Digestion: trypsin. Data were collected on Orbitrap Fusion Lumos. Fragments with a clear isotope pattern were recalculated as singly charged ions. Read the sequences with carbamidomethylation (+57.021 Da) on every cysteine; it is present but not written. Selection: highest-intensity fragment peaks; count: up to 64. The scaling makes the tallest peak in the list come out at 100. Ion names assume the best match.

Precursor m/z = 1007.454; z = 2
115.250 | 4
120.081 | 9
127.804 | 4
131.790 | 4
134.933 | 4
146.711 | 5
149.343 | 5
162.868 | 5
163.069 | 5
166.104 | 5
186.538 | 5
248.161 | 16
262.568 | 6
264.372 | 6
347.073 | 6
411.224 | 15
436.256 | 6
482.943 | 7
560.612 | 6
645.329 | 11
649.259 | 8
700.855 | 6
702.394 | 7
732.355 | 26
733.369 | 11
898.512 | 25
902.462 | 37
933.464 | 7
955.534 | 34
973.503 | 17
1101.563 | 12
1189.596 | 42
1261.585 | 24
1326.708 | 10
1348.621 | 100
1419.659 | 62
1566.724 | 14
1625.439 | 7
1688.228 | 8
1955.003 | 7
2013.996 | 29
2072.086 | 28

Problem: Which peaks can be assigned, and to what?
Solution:
  248.161 y2
  411.224 y3
  645.329 y5
  732.355 y6
  902.462 y8
  973.503 y9
  1101.563 y10
  1261.585 y11
  1348.621 y12
  1419.659 y13
  1566.724 y14
  649.259 b6-NH3
  120.081 immonium F

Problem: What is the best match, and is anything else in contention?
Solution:
1. FGENFASCQAGISSFYTK (confidence 99%)

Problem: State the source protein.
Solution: Integrin alpha-4 (ITGA4, P13612), residues 191 to 208.